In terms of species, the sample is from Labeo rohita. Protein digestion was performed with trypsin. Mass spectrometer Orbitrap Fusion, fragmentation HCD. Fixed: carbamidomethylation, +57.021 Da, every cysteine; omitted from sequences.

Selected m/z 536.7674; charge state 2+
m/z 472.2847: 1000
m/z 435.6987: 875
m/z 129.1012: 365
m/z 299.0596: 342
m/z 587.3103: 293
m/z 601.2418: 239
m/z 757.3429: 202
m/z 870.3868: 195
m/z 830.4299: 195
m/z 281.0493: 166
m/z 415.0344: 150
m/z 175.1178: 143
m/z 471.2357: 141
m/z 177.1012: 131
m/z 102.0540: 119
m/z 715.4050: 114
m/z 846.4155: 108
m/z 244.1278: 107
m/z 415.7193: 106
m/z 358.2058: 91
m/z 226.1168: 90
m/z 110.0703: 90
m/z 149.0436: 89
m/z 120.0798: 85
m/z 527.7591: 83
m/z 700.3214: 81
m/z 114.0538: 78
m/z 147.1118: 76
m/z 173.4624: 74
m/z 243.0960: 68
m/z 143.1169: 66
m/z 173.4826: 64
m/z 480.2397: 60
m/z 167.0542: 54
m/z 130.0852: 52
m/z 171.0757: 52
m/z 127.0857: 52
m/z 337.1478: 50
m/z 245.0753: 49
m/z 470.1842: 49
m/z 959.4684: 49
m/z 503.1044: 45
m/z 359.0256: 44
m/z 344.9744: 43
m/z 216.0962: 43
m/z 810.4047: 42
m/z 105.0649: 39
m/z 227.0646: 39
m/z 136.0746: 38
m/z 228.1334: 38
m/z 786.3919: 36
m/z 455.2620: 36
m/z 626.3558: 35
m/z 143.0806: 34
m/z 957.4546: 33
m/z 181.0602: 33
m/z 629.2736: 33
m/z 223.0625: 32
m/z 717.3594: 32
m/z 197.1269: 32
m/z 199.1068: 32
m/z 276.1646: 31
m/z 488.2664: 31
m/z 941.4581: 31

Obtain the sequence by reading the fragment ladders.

The precursor ion (m/z 536.7674, charge 2+) has a neutral mass of 1071.520 Da.

y series (read from the C-terminus; start 19.018, water plus a proton):
y1 175.1178: +156.1000 = R
y2 276.1646: +101.0468 = T
y4 472.2847: +196.1201 = a gap that may be P + V (this step gives no order)
y5 587.3103: +115.0256 = D
y6 715.4050: +128.0947 = K
y7 830.4299: +115.0249 = D
y8 959.4684: +129.0385 = E
Delta mass, final y ion to intact peptide (MH+): 113.06 = A with the terminal +42.01

Start at 1.007 (a proton) and follow the b series from the N-terminus:
b1 114.0538: +113.0465 = A with the terminal +42.01
b2 243.0960: +129.0422 = E
b(n) 601.2418: +358.1458 = residues left unassigned

Together the steps give [Acetyl]-AEDKD[gap 196.1201]TR, with each open stretch written as its mass.

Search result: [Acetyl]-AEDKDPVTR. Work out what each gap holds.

Gap 196.1201 -> PV (196.121)
Calculated mass 1071.520 Da; observed 1071.520 Da.

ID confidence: 99%
Peak annotations:
472.2847 → y4
587.3103 → y5
601.2418 → b5
830.4299 → y7
175.1178 → y1
471.2357 → y8-18^2
102.0540 → imm(E)
715.4050 → y6
415.7193 → y7^2
358.2058 → y6^2
527.7591 → p-18^2
114.0538 → b1
243.0960 → b2
480.2397 → y8^2
959.4684 → y8
228.1334 → y4-17^2
455.2620 → y4-17
276.1646 → y2
941.4581 → y8-18